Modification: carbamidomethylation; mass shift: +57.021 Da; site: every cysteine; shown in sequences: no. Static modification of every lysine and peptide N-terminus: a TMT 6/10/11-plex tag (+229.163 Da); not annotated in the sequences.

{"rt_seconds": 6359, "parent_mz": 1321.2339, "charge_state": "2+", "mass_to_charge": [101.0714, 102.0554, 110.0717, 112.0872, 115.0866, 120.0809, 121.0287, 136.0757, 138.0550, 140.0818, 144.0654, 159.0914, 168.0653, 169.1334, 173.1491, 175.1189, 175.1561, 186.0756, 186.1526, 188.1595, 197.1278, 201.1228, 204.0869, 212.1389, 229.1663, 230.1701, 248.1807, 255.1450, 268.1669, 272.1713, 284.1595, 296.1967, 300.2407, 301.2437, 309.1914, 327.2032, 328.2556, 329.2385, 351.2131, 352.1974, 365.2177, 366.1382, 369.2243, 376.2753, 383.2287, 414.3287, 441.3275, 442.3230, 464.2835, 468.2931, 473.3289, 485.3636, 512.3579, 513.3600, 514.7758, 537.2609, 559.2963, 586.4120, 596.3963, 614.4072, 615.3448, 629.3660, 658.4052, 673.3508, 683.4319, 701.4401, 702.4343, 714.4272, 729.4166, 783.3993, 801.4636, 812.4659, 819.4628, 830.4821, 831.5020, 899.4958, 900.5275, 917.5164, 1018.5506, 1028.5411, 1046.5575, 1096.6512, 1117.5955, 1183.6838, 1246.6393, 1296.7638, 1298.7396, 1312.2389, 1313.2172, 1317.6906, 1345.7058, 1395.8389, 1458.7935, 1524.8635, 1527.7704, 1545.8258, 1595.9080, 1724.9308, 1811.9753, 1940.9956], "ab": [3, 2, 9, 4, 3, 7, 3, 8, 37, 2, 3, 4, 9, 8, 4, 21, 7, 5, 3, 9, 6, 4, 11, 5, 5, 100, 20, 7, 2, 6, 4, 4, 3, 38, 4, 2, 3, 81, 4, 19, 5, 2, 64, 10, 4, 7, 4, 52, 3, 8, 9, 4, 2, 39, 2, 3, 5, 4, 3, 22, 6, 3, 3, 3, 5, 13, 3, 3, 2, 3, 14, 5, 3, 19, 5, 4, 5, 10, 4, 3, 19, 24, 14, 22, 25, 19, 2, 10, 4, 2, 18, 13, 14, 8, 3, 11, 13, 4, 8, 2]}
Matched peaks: y1+ 175.1189, y2+ 272.1713, y3+ 369.2243, y4+ 468.2931, y6+ 714.4272, y7+ 801.4636, y8+ 900.5275, y10+ 1096.6512, y11+ 1183.6838, y12+ 1296.7638, y13+ 1395.8389, y14+ 1524.8635, y15+ 1595.9080, y17+ 1811.9753, b1+ 329.2385, b2+ 442.3230, b3+ 513.3600, b4+ 614.4072, b5+ 701.4401, b6+ 830.4821, b7+ 917.5164, b8+ 1046.5575, b9+ 1117.5955, b10+ 1246.6393, b11+ 1345.7058, b12+ 1458.7935, b13+ 1545.8258, y2-NH3+ 255.1450, y3-H2O+ 351.2131, y3-NH3+ 352.1974, b4-H2O+ 596.3963, b5-H2O+ 683.4319, b6-H2O+ 812.4659, b7-H2O+ 899.4958, b8-H2O+ 1028.5411, a1+ 301.2437, a2+ 414.3287, a3+ 485.3636, a4+ 586.4120, parent-H2O++ 1312.2389, internal PV-CO 169.1334, internal PV 197.1278, internal LS 201.1228, internal SPV 284.1595, internal PVV 296.1967, internal SPVV 383.2287, internal PVVSVF 629.3660, imm E 102.0554, imm R-NH3 112.0872, imm F 120.0809, whole tag 230.1701
Proposed peptide: VIATSESEAEVLSPVVSVFVPPR [99%]
Precursor mass error: -1.7 ppm | Explained intensity: 76% | Bond coverage: 20 of 22 | Protein's organism: Bos taurus | Observed mass: 2640.453 Da

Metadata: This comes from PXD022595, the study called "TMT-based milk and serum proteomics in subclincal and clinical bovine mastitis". The biological material was derived from Bos taurus. Naturally occurring bovine mastitis was studied by quantifying milk and serum proteome changes in healthy cows, cows with subclinical mastitis and cows with clinical mastitis. Samples from individual cows were TMT sixplex labelled together with a pooled internal standard and analysed by shotgun LC-MS/MS; these runs are the serum sets. Sample details: material: serum. The proteins had been digested by trypsin. Mass spectrometer used: Q Exactive.